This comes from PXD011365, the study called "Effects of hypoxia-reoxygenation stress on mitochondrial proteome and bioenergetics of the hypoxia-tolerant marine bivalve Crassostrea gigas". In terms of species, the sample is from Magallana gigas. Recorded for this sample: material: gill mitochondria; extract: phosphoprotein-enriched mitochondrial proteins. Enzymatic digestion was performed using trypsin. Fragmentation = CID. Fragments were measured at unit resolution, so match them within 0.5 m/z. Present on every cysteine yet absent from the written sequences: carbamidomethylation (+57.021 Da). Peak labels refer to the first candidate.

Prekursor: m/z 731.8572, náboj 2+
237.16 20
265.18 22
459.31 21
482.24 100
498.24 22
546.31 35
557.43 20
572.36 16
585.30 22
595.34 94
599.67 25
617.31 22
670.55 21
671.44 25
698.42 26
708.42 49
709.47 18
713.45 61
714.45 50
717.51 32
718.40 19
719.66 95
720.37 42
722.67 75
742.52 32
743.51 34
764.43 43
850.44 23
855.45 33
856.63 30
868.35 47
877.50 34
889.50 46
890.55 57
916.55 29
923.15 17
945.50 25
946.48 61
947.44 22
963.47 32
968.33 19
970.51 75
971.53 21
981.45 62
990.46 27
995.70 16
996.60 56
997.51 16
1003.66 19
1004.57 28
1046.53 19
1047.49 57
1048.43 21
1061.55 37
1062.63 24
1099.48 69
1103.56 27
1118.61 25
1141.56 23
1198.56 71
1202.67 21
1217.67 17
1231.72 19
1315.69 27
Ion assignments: {"y3": 482.24, "y4": 595.34, "y7": 970.51, "parent-H2O++": 722.67, "y9": 1198.56, "y8": 1099.48, "b8": 981.45, "y5": 708.42, "b7": 868.35, "y6": 855.45, "b8-H2O": 963.47, "b9": 1141.56, "b7-H2O": 850.44, "b2": 265.18, "y7 isotope": 971.53, "a2": 237.16, "y5 isotope": 709.47}
Putative peptide: TYVEDFLLCFR
Confidence in the match: 0.99
PTMs: only the fixed ones; Molecular formula: C68H99N15O19S; Bond coverage: 8 of 10; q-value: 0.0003; Precursor neutral mass: 1461.700 Da; Residues whose order the peaks leave open: T1-Y2, F10-R11